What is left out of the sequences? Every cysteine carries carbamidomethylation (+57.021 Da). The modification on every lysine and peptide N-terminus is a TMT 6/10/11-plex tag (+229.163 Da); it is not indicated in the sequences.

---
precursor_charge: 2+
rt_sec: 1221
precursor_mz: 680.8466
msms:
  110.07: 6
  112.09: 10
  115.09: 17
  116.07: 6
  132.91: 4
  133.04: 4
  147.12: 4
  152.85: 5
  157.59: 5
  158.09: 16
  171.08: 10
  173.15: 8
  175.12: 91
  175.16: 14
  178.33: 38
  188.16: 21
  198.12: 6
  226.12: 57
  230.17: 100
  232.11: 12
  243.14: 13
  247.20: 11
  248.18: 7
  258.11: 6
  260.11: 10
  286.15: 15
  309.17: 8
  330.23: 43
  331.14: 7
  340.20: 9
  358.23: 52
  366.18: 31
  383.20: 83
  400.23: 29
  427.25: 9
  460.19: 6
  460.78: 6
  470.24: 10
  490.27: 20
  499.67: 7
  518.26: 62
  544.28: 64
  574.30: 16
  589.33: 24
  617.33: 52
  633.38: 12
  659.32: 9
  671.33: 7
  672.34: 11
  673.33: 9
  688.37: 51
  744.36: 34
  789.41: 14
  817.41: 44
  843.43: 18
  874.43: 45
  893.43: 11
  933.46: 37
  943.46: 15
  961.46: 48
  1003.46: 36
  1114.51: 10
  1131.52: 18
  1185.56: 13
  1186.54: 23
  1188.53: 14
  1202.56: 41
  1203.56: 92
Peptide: QCVAEGSPQR, probability 99%
Modifications: only the fixed ones; Molecular formula: C52[13C]4H94N17[15N]O19S; Precursor error: +1.4 ppm; Explained intensity: 68%; Cleavages seen: 8 of 9; From protein: Nidogen-1 (NID1, P14543); Neutral mass: 1359.679 Da
Fragment annotation: y1+ (175.12), y3+ (400.23), y5+ (544.28), y6+ (673.33), y7+ (744.36), y8+ (843.43), y9+ (1003.46), b1+ (358.23), b2+ (518.26), b3+ (617.33), b4+ (688.37), b5+ (817.41), b6+ (874.43), b7+ (961.46), y1-NH3+ (158.09), y2-NH3+ (286.15), y3-NH3+ (383.20), y4-NH3+ (470.24), b7-H2O+ (943.46), a1+ (330.23), a2+ (490.27), a3+ (589.33), a5+ (789.41), a7+ (933.46), int(PQ-CO) (198.12), int(PQ) (226.12), int(CV-CO) (232.11), int(AEG) (258.11), int(CV) (260.11), int(CVA) (331.14), immonium R-NH3 (112.09), immonium C(cam) (133.04), cleaved tag (230.17)

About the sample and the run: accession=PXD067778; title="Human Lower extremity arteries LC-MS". Organism of origin: Homo sapiens. Conditions of this sample: material: lower extremity artery. Digestion protease: trypsin. The instrument in this experiment was TripleTOF 5600; ions were fragmented by HCD.